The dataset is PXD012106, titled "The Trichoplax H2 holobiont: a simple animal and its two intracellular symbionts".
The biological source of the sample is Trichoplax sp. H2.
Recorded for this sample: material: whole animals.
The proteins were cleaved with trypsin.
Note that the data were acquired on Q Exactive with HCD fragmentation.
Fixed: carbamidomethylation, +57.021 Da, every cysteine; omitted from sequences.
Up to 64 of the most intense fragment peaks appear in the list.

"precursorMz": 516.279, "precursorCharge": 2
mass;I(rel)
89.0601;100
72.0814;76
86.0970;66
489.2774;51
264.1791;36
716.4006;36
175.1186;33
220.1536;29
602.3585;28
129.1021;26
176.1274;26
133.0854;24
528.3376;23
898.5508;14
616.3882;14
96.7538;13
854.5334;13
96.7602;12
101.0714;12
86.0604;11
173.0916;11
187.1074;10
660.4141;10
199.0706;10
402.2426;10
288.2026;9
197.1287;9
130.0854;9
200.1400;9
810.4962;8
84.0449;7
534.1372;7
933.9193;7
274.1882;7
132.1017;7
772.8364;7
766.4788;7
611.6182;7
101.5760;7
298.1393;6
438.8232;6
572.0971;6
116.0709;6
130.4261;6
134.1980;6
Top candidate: ESVNLSQVR [0.99]
Monoisotopic mass: 1030.5407 Da | Backbone bonds with an ion: 6 of 8 | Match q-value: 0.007 | Protein: Coatomer subunit delta (TRIADDRAFT_61957, B3SCF9) | Position in protein: 123-131 | Neutral mass: 1030.543 Da | Order not fixed by the main ion series: E1-V3
Peak assignments: imm V 72.0814 | imm L/I 86.0970 | y4+ 489.2774 | y6+ 716.4006 | y1+ 175.1186 | y5+ 602.3585 | imm Q 101.0714 | b2-H2O+ 199.0706 | y3+ 402.2426 | imm E-H2O 84.0449 | y2+ 274.1882 | b3-H2O+ 298.1393